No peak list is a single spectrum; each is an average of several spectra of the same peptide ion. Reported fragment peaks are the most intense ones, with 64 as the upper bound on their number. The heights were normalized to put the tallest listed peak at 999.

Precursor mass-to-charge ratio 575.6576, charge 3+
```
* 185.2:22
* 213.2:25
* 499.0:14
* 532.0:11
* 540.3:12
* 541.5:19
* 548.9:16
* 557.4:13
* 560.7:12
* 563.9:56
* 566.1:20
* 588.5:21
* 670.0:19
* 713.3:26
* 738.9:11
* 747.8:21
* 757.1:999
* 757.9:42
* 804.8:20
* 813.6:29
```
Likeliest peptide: VISSYLESVFISKPR (99%)
PTMs: none
Formula: C80H129N19O23
Calculated monoisotopic mass: 1723.9509 Da
Backbone bonds with an ion: 4 of 14
Organism: Schizosaccharomyces pombe
Order taken from the database: S4-Y5, L6-R15
Fragment ions: 757.1 = y13^2 | 813.6 = y14^2 | 713.3 = y12^2 | 213.2 = b2 | 185.2 = a2 | 588.5 = y10^2

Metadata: The sample comes from Schizosaccharomyces pombe. Fragmentation used: CID. Fragment tolerance: 0.5 m/z.